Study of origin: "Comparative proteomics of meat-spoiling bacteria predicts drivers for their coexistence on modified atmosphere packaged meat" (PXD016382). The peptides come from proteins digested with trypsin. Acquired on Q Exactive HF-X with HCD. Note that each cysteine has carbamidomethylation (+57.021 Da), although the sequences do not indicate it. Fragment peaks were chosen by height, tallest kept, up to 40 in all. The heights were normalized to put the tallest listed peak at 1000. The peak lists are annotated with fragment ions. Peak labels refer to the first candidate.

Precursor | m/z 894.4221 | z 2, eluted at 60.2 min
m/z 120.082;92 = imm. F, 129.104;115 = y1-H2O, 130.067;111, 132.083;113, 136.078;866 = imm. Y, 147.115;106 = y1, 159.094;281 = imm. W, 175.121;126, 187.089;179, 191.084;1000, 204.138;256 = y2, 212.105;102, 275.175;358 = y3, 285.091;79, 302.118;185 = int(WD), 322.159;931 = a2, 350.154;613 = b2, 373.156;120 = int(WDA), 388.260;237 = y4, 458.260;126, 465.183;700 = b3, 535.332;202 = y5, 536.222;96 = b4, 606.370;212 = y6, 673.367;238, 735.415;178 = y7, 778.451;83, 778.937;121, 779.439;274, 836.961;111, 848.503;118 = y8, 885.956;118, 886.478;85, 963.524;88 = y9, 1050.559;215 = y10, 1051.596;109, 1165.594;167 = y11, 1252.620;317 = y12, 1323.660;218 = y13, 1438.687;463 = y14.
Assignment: YWDASDSDIEAFLAGK
Reliability: 99%
Modifications: none
Chemical formula: C81H114N18O28
Protein's organism: Carnobacterium maltaromaticum